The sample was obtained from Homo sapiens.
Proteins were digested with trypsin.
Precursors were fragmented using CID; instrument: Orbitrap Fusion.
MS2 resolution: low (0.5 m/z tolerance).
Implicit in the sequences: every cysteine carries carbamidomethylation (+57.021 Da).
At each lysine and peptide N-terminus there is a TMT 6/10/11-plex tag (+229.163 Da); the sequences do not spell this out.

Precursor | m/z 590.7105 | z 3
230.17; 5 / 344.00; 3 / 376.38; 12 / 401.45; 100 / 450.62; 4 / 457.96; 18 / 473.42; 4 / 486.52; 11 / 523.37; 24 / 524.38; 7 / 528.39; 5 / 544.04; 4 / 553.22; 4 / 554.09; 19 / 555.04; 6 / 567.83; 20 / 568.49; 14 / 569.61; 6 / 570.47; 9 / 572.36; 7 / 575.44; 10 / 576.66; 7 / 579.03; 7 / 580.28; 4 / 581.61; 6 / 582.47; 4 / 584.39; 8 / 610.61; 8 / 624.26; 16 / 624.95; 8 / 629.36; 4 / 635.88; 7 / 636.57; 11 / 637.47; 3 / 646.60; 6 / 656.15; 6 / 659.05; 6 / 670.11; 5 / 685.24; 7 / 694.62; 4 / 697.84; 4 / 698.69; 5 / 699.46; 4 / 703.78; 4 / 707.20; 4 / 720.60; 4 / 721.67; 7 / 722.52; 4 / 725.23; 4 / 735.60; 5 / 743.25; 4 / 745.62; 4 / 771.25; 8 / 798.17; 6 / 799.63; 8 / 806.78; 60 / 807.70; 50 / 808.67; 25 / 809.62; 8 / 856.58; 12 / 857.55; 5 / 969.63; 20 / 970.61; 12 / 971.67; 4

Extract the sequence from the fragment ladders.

Taking the precursor at m/z 590.7105 with its charge of 3+, we get a neutral mass of 1769.110 Da.

Starting from water plus a proton (19.018), the y series reads from the C-terminus:
y1 376.38: +357.36 = K(+229.16)
y2 523.37: +146.99 = F
y3 636.57: +113.20 = L/I
y4 799.63: +163.06 = Y
y5 856.58: +56.95 = G
y6 969.63: +113.05 = L/I
From the last y ion up to MH+: 800.49 = an unresolved gap

Partial sequence: <gap 800.49>LGYLFK. Read L as L or I.

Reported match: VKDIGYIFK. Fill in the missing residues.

[TMT6plex]-VK[TMT6plex]D accounts for the 800.49 gap (calc. 800.516).
Whole peptide: calculated 1769.106 Da, measured 1769.110.

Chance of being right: 99%
Assigned peaks: 376.38 y1, 401.45 b3^2, 457.96 b4^2, 486.52 b5^2, 523.37 y2, 524.38 y2 13C, 567.83 b6^2, 624.26 b7^2, 636.57 y3, 637.47 y3 13C, 721.67 y8^2, 799.63 y4, 856.58 y5, 857.55 y5 13C, 969.63 y6, 970.61 y6 13C